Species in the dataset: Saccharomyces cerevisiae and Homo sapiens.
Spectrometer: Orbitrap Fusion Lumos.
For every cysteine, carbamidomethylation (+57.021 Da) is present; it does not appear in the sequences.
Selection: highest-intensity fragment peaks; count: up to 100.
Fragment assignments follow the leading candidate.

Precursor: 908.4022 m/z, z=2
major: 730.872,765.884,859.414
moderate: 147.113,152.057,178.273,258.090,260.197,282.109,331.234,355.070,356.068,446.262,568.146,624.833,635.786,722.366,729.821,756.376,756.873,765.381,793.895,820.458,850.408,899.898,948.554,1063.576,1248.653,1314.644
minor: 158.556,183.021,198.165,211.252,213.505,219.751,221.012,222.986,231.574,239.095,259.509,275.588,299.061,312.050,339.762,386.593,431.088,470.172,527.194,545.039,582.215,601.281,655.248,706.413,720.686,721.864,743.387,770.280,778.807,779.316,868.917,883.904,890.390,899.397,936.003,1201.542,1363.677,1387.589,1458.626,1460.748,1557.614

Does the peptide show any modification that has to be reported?
Yes. On the peptide: phosphorylation on S3.

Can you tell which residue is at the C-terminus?
The residue is lysine (K).

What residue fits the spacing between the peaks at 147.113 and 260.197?
Spacing 113.084 -> leucine or isoleucine (L/I), residue mass 113.084.

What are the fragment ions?
859.41 -> parent-H3PO4++; 730.87 -> y13++; 765.88 -> y14-H3PO4++ iso1; 765.38 -> y14-H3PO4++; 624.83 -> y11++; 331.23 -> y3; 1248.65 -> y11; 147.11 -> y1; 446.26 -> y4; 260.20 -> y2; 820.46 -> y7; 793.90 -> y15-H3PO4++; 1063.58 -> y9; 356.07 -> b3; 948.55 -> y8; 722.37 -> y13-NH3++; 899.90 -> parent-NH3++; 568.15 -> b5; 729.82 -> b14-H3PO4++; 258.09 -> b3-H3PO4; 1460.75 -> y13; 1363.68 -> y12; 655.25 -> b7-H3PO4; 706.41 -> y6; 779.32 -> b14++ iso1; 1458.63 -> b14-H3PO4; 1387.59 -> b13-H3PO4; 770.28 -> b8-H3PO4; 721.86 -> y13-H2O++; 527.19 -> b6-H3PO4; 899.40 -> parent-H2O++; 470.17 -> b5-H3PO4; 778.81 -> b14++

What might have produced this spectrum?
MGS(+79.97)PDGQDKNFIDAIK
Reliability: secure, 99%